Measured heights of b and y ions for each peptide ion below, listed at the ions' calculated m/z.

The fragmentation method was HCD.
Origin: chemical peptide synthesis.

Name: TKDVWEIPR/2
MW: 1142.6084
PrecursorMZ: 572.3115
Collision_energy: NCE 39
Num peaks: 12
175.1190 15 y1
230.1499 22 b2
272.1717 32 y2
345.1768 23 b3
385.2558 29 y3
444.2453 4 b4
514.2984 23 y4
521.7877 4 y8 2+
700.3777 61 y5
799.4461 47 y6
914.4730 100 y7
1042.5680 2 y8

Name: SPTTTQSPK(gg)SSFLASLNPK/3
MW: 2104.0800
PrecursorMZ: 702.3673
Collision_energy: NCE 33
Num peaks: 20
147.1128 19 y1
185.0921 44 b2
244.1656 87 y2
286.1397 16 b3
358.2085 41 y3
387.1874 8 b4
471.2926 15 y4
488.2351 9 b5
558.3246 51 y5
616.2937 22 b6
629.3617 100 y6
701.8881 73 y12 2+
703.3257 26 b7
742.4457 70 y7
745.4041 10 y13 2+
889.5142 38 y8
976.5462 39 y9
1042.5164 7 b9
1063.5782 54 y10
1402.7689 10 y12

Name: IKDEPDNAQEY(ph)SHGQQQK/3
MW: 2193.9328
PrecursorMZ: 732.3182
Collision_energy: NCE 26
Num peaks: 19
147.1128 1 y1
242.1863 15 b2
357.2133 7 b3
486.2558 14 b4
528.2189 4 y8 2+
588.3100 7 y5
592.7402 2 y9 2+
692.2881 7 y11 2+
698.3356 2 b6
749.3096 12 y12 2+
804.3223 2 b13 2+
812.4009 2 y7
855.3494 70 y14 2+
883.4156 2 b8
919.8707 10 y15 2+
960.8916 3 b16 2+
977.3842 100 y16 2+
1024.9209 6 b17 2+
1041.4316 3 y17 2+

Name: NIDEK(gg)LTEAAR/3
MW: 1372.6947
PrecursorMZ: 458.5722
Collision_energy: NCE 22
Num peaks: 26
175.1190 4 y1
223.6215 1 y4 2+
228.1343 25 b2
246.1561 5 y2
274.1454 13 y5 2+
317.1932 21 y3
330.6874 1 y6 2+
343.1612 3 b3
357.6745 1 b5 2+
414.2165 5 b6 2+
446.2358 40 y4
451.7563 13 y7 2+
464.7404 2 b7 2+
472.2038 3 b4
516.2776 7 y8 2+
529.2617 3 b8 2+
547.2834 62 y5
564.7802 20 b9 2+
573.7911 100 y9 2+
600.2988 8 b10 2+
630.3331 13 y10 2+
660.3675 26 y6
714.3417 6 b5
827.4258 6 b6
902.5054 3 y7
928.4734 2 b7

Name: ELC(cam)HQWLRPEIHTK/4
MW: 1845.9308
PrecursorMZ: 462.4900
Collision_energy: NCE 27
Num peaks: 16
147.1128 11 y1
193.1133 7 y3 2+
248.1605 16 y2
249.6554 25 y4 2+
385.2194 9 y3
440.7536 7 y7 2+
482.2651 55 y11 3+
497.2956 30 y8 2+
498.3035 9 y4
535.6086 100 y12 3+
562.2769 5 b8 2+
567.6157 9 b13 3+
573.3033 9 y13 3+
590.3353 18 y9 2+
654.3646 16 y10 2+
724.3988 5 y6